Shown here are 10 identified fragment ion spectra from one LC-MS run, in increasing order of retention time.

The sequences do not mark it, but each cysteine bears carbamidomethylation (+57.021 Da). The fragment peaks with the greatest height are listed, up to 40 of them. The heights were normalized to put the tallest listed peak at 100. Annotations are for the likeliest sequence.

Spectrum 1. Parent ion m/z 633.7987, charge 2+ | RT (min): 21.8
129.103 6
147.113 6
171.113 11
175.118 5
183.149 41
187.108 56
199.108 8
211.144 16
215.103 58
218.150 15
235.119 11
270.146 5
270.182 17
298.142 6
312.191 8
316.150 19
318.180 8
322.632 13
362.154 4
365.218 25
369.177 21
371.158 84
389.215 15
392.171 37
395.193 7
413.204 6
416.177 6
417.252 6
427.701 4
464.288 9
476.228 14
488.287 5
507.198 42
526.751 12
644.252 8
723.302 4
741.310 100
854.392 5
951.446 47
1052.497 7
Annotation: y6 (741.310); y6++ (371.158); b2 (215.103); a2 (187.108); y8 (951.446); y4 (507.198); int. PI-CO (183.149); y3 (392.171); b3 (316.150); int. PI (211.144); y8++ (476.228); y5++ (322.632); y9++ (526.751); int. PH (235.119); int. TP-CO (171.113); int. TPI (312.191); int. TP (199.108); y5 (644.252); b4-H2O (395.193); y9 (1052.497); b4 (413.204); b3-H2O (298.142); y1 (175.118); y7 (854.392); y7++ (427.701)
Sequences that fit: {"DVTPIPHN[Deamidated]GCR": "firm"}
Calculated mass: 1265.5823 Da | Matched intensity: 80% | Backbone bonds with an ion: 8 of 10 | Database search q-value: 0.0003 | From protein: Small ribosomal subunit protein uS11 (rpsK, Q1D750) | Position in protein: 129-139 | Species: Myxococcus xanthus

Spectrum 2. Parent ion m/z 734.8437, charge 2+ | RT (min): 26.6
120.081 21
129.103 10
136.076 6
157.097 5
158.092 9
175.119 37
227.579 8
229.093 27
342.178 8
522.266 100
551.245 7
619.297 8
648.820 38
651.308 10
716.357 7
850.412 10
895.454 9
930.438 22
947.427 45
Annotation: y4 (522.266); b9 (947.427); y11++ (648.820); y1 (175.119); y8-NH3 (930.438); F immonium (120.081); y7 (850.412); y1-NH3 (158.092); Y immonium (136.076)
Sequences that fit: {"GDFTTPGRN[Deamidated]SPYR": "good"}
Calculated mass: 1467.6743 Da | Matched intensity: 74% | Backbone bonds with an ion: 4 of 12 | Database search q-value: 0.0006 | From protein: Glutamine--tRNA ligase (glnS, Q1D9U0) | Position in protein: 137-149 | Species: Myxococcus xanthus

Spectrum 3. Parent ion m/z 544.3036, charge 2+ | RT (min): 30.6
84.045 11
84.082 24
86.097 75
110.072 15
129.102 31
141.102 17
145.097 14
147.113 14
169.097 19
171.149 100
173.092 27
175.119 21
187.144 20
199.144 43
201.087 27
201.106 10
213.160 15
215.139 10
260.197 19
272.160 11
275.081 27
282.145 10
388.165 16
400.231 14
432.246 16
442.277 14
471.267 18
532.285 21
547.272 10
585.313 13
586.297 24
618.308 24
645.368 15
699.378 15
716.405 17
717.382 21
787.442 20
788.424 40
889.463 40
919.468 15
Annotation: a2 (171.149); L/I immonium (86.097); b2 (199.144); y9 (889.463); y1-H2O (129.102); int. TA (173.092); y6 (618.308); K-NH3 immonium (84.082); y7 (717.382); y2 (260.197); y4 (432.246); int. TA-CO (145.097); y1 (147.113); int. VTA (272.160); y5 (547.272)
Sequences that fit: {"VVTAVAN[Deamidated]GDLK": "firm"}
Calculated mass: 1086.5921 Da | Matched intensity: 51% | Backbone bonds with an ion: 7 of 10 | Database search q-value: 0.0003 | From protein: histidine kinase (MXAN_6735, Q1CXM1) | Position in protein: 1303-1313 | Species: Myxococcus xanthus

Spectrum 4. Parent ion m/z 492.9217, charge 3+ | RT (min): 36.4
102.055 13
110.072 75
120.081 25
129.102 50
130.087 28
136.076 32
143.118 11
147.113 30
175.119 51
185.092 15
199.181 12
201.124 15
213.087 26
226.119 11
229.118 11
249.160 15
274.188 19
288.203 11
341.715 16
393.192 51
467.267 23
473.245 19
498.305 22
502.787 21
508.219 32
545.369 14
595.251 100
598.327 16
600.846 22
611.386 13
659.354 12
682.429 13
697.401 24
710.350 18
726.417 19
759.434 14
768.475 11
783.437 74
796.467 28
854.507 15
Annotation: y5 (595.251); b7 (783.437); y1 (175.119); y3 (393.192); y4 (508.219); b4 (498.305); b6 (726.417); E immonium (102.055); b5 (611.386)
Sequences that fit: {"IREVLDGVSN[Deamidated]SMR": "firm"}
Calculated mass: 1475.7402 Da | Matched intensity: 37% | Backbone bonds with an ion: 8 of 12 | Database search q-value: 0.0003 | From protein: Methyl-accepting chemotaxis protein (MCP) signaling domain (MXAN_3453, Q1D6S3) | Position in protein: 609-621 | Species: Myxococcus xanthus

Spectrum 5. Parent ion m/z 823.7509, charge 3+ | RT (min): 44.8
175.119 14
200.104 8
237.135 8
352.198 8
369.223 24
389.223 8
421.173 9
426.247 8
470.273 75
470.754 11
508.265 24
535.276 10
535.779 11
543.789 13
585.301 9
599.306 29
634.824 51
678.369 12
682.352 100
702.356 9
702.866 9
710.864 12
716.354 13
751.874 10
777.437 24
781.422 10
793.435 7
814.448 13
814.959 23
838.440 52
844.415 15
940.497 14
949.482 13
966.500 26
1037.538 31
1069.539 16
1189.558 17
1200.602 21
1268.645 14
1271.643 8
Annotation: y6 (682.352); y4 (470.273); y8 (838.440); b11++ (634.824); y10 (1037.538); b10++ (599.306); y9 (966.500); b7 (777.437); b4 (508.265); y3 (369.223); y11 (1200.602); b9 (1069.539); b15++ (844.415); b8 (940.497); y1 (175.119); b11 (1268.645); y9-NH3 (949.482); b12++ (716.354); b6 (678.369); b8++ (470.754); b9++ isotope (535.779); y7 (781.422); b9++ (535.276); b13++ (751.874); y5 (585.301); int. YEQ (421.173); int. QA (200.104); y3-NH3 (352.198); y12 (1271.643); b7++ (389.223); b2 (237.135)
Sequences that fit: {"VHRN[Deamidated]GIVYEQAYAQGVPDTPPR as its M+1 isotope": "good"}
Calculated mass: 2467.2244 Da | Matched intensity: 86% | Backbone bonds with an ion: 17 of 21 | From protein: DNA gyrase subunit B (gyrB, O33367) | Position in protein: 147-168 | Species: Myxococcus xanthus

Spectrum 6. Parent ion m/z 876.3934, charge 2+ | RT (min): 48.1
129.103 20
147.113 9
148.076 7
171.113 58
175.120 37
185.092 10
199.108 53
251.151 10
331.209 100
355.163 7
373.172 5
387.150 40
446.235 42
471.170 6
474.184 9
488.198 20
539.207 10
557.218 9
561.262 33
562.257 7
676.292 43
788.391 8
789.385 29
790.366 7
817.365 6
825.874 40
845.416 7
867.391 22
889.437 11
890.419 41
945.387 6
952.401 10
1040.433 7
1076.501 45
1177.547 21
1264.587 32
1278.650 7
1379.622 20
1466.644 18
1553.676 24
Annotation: y3 (331.209); a2 (171.113); b2 (199.108); b10 (1076.501); y6 (676.292); y4 (446.235); y8 (890.419); y15++ (825.874); int. PSSD (387.150); y1 (175.120); y5 (561.262); y11 (1264.587); y7 (789.385); y14 (1553.676); precursor-H2O++ (867.391); y10 (1177.547); b5 (488.198); y12 (1379.622); y13 (1466.644); int. PS (185.092); int. PSSDS (474.184); b6-H2O (557.218); b4-H2O (355.163); y15-NH3++ (817.365); b9-H2O (945.387); b4 (373.172)
Sequences that fit: {"TPSSDSTWTLN[Deamidated]DDGVR": "firm"}
Calculated mass: 1750.7646 Da | Matched intensity: 86% | Backbone bonds with an ion: 13 of 15 | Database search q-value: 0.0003 | From protein: Adventurous gliding motility protein CglB (cglB, Q1D7V5) | Position in protein: 373-388 | Species: Myxococcus xanthus

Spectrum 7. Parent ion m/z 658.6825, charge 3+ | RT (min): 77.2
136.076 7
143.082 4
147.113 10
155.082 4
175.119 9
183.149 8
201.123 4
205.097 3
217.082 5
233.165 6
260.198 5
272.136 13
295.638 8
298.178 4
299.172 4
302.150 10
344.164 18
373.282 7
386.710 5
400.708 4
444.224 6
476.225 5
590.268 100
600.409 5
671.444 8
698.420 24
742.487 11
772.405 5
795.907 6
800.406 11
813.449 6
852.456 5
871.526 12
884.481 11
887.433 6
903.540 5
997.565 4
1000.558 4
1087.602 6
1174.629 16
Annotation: b5 (590.268); b6++ (344.164); y11 (1174.629); b2 (272.136); y8 (871.526); b7 (800.406); y7 (742.487); y1 (147.113); y6 (671.444); b5++ (295.638); y3 (373.282); b8 (887.433); y10 (1087.602); b8++ (444.224); y2 (260.198); y5 (600.409); a7 (772.405); int. SE (217.082); b4 (476.225); int. ANI (299.172); b7++ (400.708); int. AA (143.082); int. PLS (298.178); y9 (1000.558); int. LS (201.123); int. GF (205.097)
Sequences that fit: {"RN[Deamidated]GFNPLSSEEAANILIK": "good"}
Calculated mass: 1973.0218 Da | Matched intensity: 72% | Backbone bonds with an ion: 14 of 17 | From protein: Uncharacterized protein (MXAN_7390, Q1CVS6) | Position in protein: 92-109 | Species: Myxococcus xanthus

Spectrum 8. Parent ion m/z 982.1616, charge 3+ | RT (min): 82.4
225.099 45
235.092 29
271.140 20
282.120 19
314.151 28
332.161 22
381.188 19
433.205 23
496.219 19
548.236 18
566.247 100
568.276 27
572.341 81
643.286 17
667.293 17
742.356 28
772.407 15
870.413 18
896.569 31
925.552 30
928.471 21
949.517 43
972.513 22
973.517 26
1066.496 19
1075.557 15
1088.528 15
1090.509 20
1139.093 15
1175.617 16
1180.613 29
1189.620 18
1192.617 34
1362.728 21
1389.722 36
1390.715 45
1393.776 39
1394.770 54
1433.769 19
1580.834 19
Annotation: y5 (566.247); b2 (225.099); y2 (235.092); b23-H2O++ (1180.613); b7 (742.356); int. PSF-H2O (314.151); int. PSF (332.161); b17++ (928.471); b10 (1090.509); b3 (282.120); b4 (381.188); b5 (496.219); b23++ (1189.620); y5-H2O (548.236); b8 (870.413); y6 (667.293); b6 (643.286); b14++ (772.407); y11 (1088.528); b22++ (1139.093)
Sequences that fit: {"SHGVDFVQGYLIARPQSPPVGATPSFTD as its M+1 isotope": "good"}
Calculated mass: 2942.4563 Da | Matched intensity: 45% | Backbone bonds with an ion: 13 of 27 | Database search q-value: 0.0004 | From protein: EAL domain protein (MXAN_2424, Q1D9M9) | Position in protein: 247-274 | Species: Myxococcus xanthus

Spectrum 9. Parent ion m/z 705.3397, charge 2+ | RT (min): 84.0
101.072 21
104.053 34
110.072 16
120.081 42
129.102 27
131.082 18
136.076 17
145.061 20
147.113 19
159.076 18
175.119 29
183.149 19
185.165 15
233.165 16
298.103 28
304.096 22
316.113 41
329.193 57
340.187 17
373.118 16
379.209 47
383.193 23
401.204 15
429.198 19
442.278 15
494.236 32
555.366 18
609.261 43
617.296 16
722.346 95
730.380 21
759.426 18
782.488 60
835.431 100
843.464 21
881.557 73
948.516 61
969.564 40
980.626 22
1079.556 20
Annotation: y7 (835.431); y6 (722.346); y8 (948.516); y3 (379.209); y5 (609.261); F immonium (120.081); M immonium (104.053); y4 (494.236); y1 (175.119); int. N[Deamidated]GM (304.096); y9 (1079.556); b2 (159.076); a2 (131.082); y11-H2O++ (617.296)
Sequences that fit: {"ASN[Deamidated]GMLLIDDFGR": "firm"}
Calculated mass: 1408.6657 Da | Matched intensity: 46% | Backbone bonds with an ion: 9 of 12 | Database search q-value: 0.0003 | From protein: ATPase (MXAN_3976, Q1D5B7) | Position in protein: 388-400 | Species: Myxococcus xanthus

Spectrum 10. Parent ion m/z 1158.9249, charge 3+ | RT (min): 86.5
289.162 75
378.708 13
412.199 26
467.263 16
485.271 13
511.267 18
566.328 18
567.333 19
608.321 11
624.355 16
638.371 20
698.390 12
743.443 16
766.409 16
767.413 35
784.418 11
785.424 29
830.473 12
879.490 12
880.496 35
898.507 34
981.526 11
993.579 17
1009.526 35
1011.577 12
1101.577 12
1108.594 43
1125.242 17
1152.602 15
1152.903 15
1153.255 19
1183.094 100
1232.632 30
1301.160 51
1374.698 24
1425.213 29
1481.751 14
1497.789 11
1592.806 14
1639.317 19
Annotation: y23++ (1183.094); y3 (289.162); y25++ (1301.160); b9 (1108.594); b8 (1009.526); y24++ (1232.632); y27++ (1425.213); int. PWQ (412.199); y26++ (1374.698); b4 (511.267); y31+++ (1125.242); b5 (624.355); y28++ (1481.751); b29++ (1592.806); y7++ (378.708); a8 (981.526)
Sequences that fit: {"VPWQLTFHVPAGVVAVTNTPQESEEVRPDGGR as its M+2 isotope": "good"}
Calculated mass: 3471.7535 Da | Matched intensity: 55% | Backbone bonds with an ion: 9 of 31 | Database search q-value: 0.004 | From protein: Aminopeptidase (MXAN_7158, Q1CWF2) | Position in protein: 189-220 | Species: Myxococcus xanthus

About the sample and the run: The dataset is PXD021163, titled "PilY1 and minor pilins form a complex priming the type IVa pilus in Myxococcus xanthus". Sampled organism(s): Myxococcus xanthus DK 1622. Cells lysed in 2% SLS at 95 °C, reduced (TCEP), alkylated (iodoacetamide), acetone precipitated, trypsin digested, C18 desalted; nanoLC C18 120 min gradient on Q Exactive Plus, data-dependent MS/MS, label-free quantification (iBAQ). Recorded for this sample: strain: DK1622 derivative. The sample was digested using trypsin.